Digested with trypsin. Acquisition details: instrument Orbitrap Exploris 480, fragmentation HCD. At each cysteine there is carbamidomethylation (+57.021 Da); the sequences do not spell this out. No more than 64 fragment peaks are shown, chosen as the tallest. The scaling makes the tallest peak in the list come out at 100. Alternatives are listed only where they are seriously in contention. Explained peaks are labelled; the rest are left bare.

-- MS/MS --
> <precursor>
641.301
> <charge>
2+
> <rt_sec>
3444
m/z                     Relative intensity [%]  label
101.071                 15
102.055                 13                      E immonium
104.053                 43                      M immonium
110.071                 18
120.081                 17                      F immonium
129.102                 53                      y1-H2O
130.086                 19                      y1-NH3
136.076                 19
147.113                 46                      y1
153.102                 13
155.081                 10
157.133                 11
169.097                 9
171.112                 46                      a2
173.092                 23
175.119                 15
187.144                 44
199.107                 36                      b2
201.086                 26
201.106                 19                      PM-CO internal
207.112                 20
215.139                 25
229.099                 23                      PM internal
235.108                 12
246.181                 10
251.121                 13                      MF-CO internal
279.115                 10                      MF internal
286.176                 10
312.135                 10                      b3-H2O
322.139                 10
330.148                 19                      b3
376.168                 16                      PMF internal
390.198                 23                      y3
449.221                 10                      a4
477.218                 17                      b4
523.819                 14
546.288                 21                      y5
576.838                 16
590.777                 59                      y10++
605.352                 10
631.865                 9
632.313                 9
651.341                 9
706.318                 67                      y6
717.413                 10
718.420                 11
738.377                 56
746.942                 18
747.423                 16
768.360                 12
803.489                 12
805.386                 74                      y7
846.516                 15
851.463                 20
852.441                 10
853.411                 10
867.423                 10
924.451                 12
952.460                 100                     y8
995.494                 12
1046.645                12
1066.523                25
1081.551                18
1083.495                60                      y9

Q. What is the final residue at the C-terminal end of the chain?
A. That is lysine (K).

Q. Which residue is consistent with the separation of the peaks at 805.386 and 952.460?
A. gap=147.074; residue=phenylalanine (F); residue mass=147.068

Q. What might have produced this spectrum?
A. TPMFVCGVNEK (99%)